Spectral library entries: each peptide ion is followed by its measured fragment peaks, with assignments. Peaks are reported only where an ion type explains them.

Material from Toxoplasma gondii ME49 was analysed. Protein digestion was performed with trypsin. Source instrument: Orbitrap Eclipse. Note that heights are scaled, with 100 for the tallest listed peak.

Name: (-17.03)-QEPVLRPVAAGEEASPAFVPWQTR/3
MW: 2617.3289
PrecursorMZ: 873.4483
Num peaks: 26
120.08 15 Imm-F
141.10 7 int PA-CO
159.09 10 Imm-W
169.10 15 int PA
175.12 15 y1
199.11 7 int EP-CO
227.10 12 int EP
316.16 11 int PAF
326.17 8 int EPV
551.29 11 y9++
687.36 66 y5
706.39 10 b6
786.42 15 y6
902.50 11 b8
933.50 20 y7
973.55 15 b9
1004.54 16 y8
1044.58 19 b10
1101.59 100 b11
1188.61 30 y10
1230.65 32 b12
1359.68 18 b13
1430.72 16 b14
1489.77 12 a15
1499.77 11 b15-H2O
1517.75 21 b15
Certainty: 0.99

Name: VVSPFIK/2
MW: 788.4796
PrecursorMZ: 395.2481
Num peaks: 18
72.08 100 Imm-V
84.08 19 Imm-K-NH3
86.10 19 Imm-L/I
120.08 34 Imm-F
129.10 14 y1-H2O
130.09 8 y1-NH3
147.11 15 y1
171.15 56 a2
199.14 11 b2
260.20 16 y2
314.15 9 int SPF-H2O
332.16 38 int SPF
407.27 8 y3
445.25 6 int SPFI
504.32 23 y4
573.34 6 y5-H2O
591.35 25 y5
690.42 10 y6
Certainty: 0.99

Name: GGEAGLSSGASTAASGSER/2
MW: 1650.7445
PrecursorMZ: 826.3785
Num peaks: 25
115.05 4 b2
175.12 7 y1
201.09 4 int EA
244.09 12 b3
258.11 4 int GEA
315.13 6 b4
354.14 4 b5-H2O
372.15 9 b5
448.22 6 y4
457.24 9 a6
467.23 5 b6-H2O
485.24 5 b6
535.25 10 y5
606.28 11 y6
677.32 11 y7
778.37 12 y8
865.40 29 y9
936.44 14 y10
993.46 43 y11
1062.48 4 y12-H2O
1080.49 55 y12
1149.51 8 y13-H2O
1167.52 100 y13
1280.61 12 y14
1337.63 24 y15
Certainty: 0.99

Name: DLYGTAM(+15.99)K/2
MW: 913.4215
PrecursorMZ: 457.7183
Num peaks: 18
84.08 13 Imm-K-NH3
86.10 41 Imm-L/I
88.04 6 a1
129.10 21 y1-H2O
130.09 5 y1-NH3
136.08 49 Imm-Y
147.11 12 y1
173.09 6 int TA
201.12 100 a2
229.12 14 b2
230.15 5 y2-CH4SO
294.15 11 y2
365.19 6 y3
505.24 7 y5-H2O
523.26 28 y5
622.32 32 y6-CH4SO
668.31 5 y6-H2O
686.33 26 y6
Certainty: 0.99

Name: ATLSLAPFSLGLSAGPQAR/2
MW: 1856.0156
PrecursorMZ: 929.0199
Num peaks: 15
120.08 6 Imm-F
175.12 4 y1
268.16 4 b3-H2O
355.20 6 b4-H2O
468.28 4 b5-H2O
528.29 4 y5
539.32 5 b6-H2O
650.86 4 y13++
686.36 7 y7
856.46 14 y9
969.55 5 y10
1056.58 7 y11
1203.64 4 y12
1300.70 100 y13
1371.74 25 y14
Certainty: 0.99

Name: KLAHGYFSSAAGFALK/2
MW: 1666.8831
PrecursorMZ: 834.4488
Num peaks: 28
110.07 36 Imm-H
120.08 56 Imm-F
129.10 52 y1-H2O
130.09 15 y1-NH3
147.11 45 y1
195.09 17 int HG
209.10 37 int AH
260.20 39 y2
331.23 23 y3
450.28 39 b4
478.31 22 y4
531.77 24 b10++
595.80 34 b12++
606.36 23 y6
669.33 31 b13++
678.34 59 y13++
704.86 38 b14++
713.86 34 y14++
817.42 60 b7
825.44 27 parent-H2O++
851.46 33 y9
998.53 50 y10
1161.59 42 y11
1190.59 54 b12
1218.62 100 y12
1337.68 27 b13
1355.70 42 y13
1408.71 48 b14
Certainty: 0.99